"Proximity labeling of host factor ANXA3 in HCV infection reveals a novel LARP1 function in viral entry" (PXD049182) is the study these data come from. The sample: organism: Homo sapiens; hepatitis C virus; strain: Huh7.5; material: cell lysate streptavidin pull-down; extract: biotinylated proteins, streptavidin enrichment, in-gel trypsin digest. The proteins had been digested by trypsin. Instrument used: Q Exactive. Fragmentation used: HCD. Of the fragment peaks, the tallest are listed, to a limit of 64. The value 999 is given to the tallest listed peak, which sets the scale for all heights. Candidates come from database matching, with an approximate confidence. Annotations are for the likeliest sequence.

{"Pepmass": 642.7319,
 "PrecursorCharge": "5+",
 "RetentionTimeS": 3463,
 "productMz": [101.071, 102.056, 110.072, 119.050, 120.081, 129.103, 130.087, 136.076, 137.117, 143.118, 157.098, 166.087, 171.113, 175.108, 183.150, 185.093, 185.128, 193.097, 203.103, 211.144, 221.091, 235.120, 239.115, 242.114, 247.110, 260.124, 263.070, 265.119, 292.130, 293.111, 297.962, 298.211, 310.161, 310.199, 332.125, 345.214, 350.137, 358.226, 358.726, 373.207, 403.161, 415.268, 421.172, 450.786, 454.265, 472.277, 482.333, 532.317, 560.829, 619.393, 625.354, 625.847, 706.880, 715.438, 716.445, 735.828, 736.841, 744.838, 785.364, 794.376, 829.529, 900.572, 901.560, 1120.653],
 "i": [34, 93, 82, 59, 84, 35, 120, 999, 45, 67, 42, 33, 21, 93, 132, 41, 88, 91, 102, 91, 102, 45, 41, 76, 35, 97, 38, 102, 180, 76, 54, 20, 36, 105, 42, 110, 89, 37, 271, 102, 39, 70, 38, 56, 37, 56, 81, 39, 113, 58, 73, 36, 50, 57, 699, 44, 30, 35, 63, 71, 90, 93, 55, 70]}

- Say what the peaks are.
  185.13: y1 +R[Label:13C(6)15N(4)], 298.21: y2 +L, 482.33: y4 +AI, 619.39: y5 +H, 310.20: y5^2, 716.45: y6 +P, 358.73: y6^2, 829.53: y7 +L, 415.27: y7^2, 900.57: y8 +A, 450.79: y8^2, 532.32: y9^2 +Y, 1120.65: y10 +G, 560.83: y10^2, 625.35: y11^2 +E, 706.88: y12^2 +Y, 203.10: b2 +TT, 260.12: b3 +G, 373.21: b4 +I, 472.28: b5 +V, 744.84: b15^2, 794.38: b16^2 +V, 185.09: b2-H2O, 242.11: b3-H2O, 454.27: b5-H2O, 735.83: b15-H2O^2, 785.36: b16-H2O^2, 175.11: a2, 345.21: a4, 129.10: GV-CO internal, 143.12: GI-CO internal, 157.10: GV internal, 171.11: GI internal, 183.15: PI-CO internal, 193.10: GY-CO internal, 211.14: PI internal, 221.09: GY internal, 235.12: PH internal, 239.12: TH internal, 247.11: VM[Oxidation] internal, 263.07: M[Oxidation]D internal, 265.12: YE-CO internal, 292.13: GYA internal, 293.11: YE internal, 332.13: YEG-H2O internal, 350.14: YEG internal, 421.17: EGYA internal, 102.06: immonium E, 110.07: immonium H, 136.08: immonium Y

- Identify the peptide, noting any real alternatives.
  {"TTGIVM[Oxidation]DSGDGVTHTVPIYEGYALPHAILR[Label:13C(6)15N(4)]": "very high"}

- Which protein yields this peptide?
  Actin, cytoplasmic 2 (ACTG1, P63261, Homo sapiens), residues 148 to 177; the same sequence is also encoded elsewhere (other genes: 1).

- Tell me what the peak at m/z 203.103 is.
  The peak at m/z 203.103 is assigned to b2, which represents the first 2 residues (TT), charge 1+.

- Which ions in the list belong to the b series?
  b2, b3, b4, b5, b15 and b16.

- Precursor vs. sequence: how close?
  The expected m/z is 642.7293, making the error +4.0 ppm.